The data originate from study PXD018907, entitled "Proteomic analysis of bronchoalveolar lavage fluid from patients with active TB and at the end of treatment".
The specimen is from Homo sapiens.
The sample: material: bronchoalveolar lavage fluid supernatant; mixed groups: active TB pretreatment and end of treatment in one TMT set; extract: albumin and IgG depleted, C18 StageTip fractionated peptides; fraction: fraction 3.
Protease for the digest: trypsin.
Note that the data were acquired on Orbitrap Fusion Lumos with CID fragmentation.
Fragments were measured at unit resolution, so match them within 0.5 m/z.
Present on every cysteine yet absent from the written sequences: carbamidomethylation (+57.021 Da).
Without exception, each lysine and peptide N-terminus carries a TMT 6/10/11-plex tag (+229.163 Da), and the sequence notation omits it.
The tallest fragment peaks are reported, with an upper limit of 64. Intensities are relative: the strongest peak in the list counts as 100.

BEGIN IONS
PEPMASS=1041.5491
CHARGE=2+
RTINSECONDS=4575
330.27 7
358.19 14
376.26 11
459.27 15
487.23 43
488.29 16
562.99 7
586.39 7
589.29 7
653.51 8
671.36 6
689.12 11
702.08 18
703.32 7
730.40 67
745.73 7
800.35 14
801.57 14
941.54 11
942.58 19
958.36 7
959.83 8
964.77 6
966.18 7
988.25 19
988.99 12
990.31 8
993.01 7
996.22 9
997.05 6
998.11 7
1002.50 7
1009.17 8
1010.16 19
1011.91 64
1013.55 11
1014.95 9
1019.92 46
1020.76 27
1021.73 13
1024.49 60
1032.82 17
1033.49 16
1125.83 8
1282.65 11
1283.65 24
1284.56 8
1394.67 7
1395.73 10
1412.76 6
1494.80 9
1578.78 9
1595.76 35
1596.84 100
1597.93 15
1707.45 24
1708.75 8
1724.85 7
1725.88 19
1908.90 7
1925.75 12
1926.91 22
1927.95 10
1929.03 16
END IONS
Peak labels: 488.29 y4; 589.29 y5 +T; 562.99 y10++; 1282.65 y12 +GT; 1595.76 y15 +PSQ[+0.9840]; 1724.85 y16 +E; 358.19 b1 +Q; 487.23 b2 +E; 800.35 b5 +PSQ[+0.9840]; 958.36 b7 +GT; 1578.78 y15-NH3; 941.54 b7-NH3; 330.27 a1; 459.27 a2; 1032.82 precursor-H2O++; 1033.49 precursor-NH3++
Hits:
1. QEPSQ[+0.9840]GTTTYAVTSILR, very strong, 98%
PTMs: deamidation on Q5; Calculated mass: 2081.0844 Da; Share of listed intensity explained: 22%; Backbone bonds with an ion: 6 of 16; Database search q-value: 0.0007